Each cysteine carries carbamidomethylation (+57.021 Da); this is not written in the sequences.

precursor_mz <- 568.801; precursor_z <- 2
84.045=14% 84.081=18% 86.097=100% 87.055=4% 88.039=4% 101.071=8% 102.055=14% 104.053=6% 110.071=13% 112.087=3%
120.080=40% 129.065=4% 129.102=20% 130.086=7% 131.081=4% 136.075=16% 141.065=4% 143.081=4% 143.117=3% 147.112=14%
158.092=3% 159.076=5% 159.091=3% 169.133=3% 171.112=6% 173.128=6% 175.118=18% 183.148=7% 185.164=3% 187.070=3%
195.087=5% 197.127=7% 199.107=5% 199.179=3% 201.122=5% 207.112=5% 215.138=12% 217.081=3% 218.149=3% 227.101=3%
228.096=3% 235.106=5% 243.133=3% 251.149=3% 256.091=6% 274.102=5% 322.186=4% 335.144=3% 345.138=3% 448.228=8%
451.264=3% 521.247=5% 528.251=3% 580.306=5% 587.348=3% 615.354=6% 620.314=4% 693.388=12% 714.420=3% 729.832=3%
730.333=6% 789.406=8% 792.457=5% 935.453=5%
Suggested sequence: GTDAVLEYLR (prob. 99%)
Chemical formula: C50H81N13O17
Matched intensity: 43%
Bonds covered: 7 of 9
Organism: Sparus aurata
Assignments:
84.045=14%[E-H2O immonium] 84.081=18%[unknown] 86.097=100%[L/I immonium] 87.055=4%[unknown] 88.039=4%[D immonium] 101.071=8%[unknown] 102.055=14%[E immonium] 104.053=6%[unknown] 110.071=13%[unknown] 112.087=3%[R-NH3 immonium]
120.080=40%[unknown] 129.065=4%[unknown] 129.102=20%[unknown] 130.086=7%[unknown] 131.081=4%[a2+] 136.075=16%[Y immonium] 141.065=4%[b2-H2O+] 143.081=4%[unknown] 143.117=3%[unknown] 147.112=14%[unknown]
158.092=3%[y1-NH3+] 159.076=5%[b2+] 159.091=3%[unknown] 169.133=3%[unknown] 171.112=6%[unknown] 173.128=6%[unknown] 175.118=18%[y1+] 183.148=7%[unknown] 185.164=3%[unknown] 187.070=3%[unknown]
195.087=5%[unknown] 197.127=7%[unknown] 199.107=5%[unknown] 199.179=3%[unknown] 201.122=5%[unknown] 207.112=5%[unknown] 215.138=12%[unknown] 217.081=3%[unknown] 218.149=3%[unknown] 227.101=3%[unknown]
228.096=3%[unknown] 235.106=5%[unknown] 243.133=3%[unknown] 251.149=3%[unknown] 256.091=6%[b3-H2O+] 274.102=5%[b3+] 322.186=4%[unknown] 335.144=3%[unknown] 345.138=3%[b4+] 448.228=8%[unknown]
451.264=3%[y3+] 521.247=5%[unknown] 528.251=3%[unknown] 580.306=5%[y4+] 587.348=3%[unknown] 615.354=6%[unknown] 620.314=4%[unknown] 693.388=12%[y5+] 714.420=3%[unknown] 729.832=3%[unknown]
730.333=6%[unknown] 789.406=8%[unknown] 792.457=5%[y6+] 935.453=5%[unknown]

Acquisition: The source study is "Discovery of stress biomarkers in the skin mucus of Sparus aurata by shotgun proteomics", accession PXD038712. The biological source of the sample is Sparus aurata. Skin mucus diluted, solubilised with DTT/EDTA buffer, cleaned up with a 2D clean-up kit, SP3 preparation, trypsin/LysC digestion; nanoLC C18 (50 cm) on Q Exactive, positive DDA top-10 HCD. Protein digestion was performed with trypsin. Instrument = Q Exactive.